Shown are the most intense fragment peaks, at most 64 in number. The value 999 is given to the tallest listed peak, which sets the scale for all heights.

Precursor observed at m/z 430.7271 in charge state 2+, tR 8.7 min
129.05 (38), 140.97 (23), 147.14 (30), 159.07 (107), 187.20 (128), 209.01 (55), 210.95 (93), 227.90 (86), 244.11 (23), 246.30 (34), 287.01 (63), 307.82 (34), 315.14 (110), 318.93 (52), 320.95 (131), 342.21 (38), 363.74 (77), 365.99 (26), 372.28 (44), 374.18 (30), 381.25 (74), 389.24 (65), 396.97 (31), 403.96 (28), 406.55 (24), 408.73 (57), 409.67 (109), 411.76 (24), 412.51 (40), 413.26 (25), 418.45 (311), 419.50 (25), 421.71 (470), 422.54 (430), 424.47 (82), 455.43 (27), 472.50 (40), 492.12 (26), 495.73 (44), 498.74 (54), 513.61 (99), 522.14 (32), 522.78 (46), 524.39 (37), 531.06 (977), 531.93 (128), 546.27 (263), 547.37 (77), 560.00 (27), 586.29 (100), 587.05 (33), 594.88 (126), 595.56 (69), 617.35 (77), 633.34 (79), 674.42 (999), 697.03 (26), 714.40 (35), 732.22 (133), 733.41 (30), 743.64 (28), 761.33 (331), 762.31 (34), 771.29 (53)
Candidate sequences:
1) VSGAGDNIK [confident]
Mods: none; Formula: C35H61N11O14; Theoretical neutral mass: 859.4399 Da; Bonds covered: 7 of 8; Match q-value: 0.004; Precursor neutral mass: 859.440 Da
Fragment annotation:
m/z 129.05: y1-18
m/z 147.14: y1
m/z 159.07: a2
m/z 187.20: b2
m/z 244.11: b3
m/z 315.14: b4
m/z 372.28: b5
m/z 374.18: y3
m/z 421.71: p-18(2+)
m/z 546.27: y5
m/z 547.37: y5+i
m/z 617.35: y6
m/z 674.42: y7
m/z 714.40: b8
m/z 761.33: y8
m/z 762.31: y8+i

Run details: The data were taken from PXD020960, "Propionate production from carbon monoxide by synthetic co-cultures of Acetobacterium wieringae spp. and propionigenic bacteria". Species in the dataset: Acetobacterium wieringae and Anaerotignum neopropionicum DSM 3847. Experimental condition: strain: Acetobacterium wieringae strain JM + Anaerotignum neopropionicum DSM 3847; material: cell pellet; treatment: carbon monoxide with 20 mM acetate; medium: basal medium with 1 mM formate, 0.1 g/L yeast extract, 20 mM acetate, CO/N2/CO2 (50:30:20) headspace; time: day 4; extract: SDS lysate, in-gel trypsin digest; fraction: gel slice 2. Proteins were cut into peptides with trypsin. Spectra from LTQ Orbitrap, fragmentation method CID. Low-resolution MS/MS; allow 0.5 m/z on fragment masses.